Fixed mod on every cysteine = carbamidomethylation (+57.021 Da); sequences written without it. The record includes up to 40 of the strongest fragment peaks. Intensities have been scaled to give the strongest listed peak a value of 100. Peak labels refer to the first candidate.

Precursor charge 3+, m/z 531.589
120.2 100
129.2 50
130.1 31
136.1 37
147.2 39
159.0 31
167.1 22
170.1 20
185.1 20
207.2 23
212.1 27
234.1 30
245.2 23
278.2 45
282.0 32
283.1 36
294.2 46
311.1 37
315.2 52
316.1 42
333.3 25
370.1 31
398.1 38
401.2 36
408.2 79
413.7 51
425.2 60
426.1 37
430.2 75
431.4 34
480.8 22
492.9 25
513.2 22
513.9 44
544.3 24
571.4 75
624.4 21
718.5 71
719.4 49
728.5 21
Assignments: y1 +K = 147.2, y2 +F = 294.2, y3 +N = 408.2, y4 +Y = 571.4, y5 +F = 718.5, b2 +KW = 315.2, b3 +D = 430.2, y1-H2O = 129.2, b5-NH3 = 624.4, imm. F = 120.2, imm. Y = 136.1, imm. W = 159.0
Putative IDs:
1) KWDPNSFFYNFK (confidence 99%)
Elemental formula: C79H101N17O19 | Share of listed intensity explained: 43% | Bonds covered: 7 of 11 | Protein: FAD-binding PCMH-type domain-containing protein (FOXG_04049, A0A0J9UMM2) | Location: 533-544

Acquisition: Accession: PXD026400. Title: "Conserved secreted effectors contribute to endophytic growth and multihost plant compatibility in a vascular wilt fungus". The biological source of the sample is Fusarium oxysporum f. sp. lycopersici 4287. Apoplastic fluid or culture filtrate concentrated on 3 kDa cutoff Amicon columns, separated by SDS-PAGE, gel pieces excised and in-gel trypsin digested; LC-MS/MS on LTQ Orbitrap Elite. Conditions of this sample: strain: 4287; extract: secreted proteins, 3 kDa cutoff concentrate, in-gel trypsin digest. Proteolysis was carried out with trypsin. Instrument of acquisition: LTQ Orbitrap Elite. Low-resolution MS/MS; allow 0.5 m/z on fragment masses.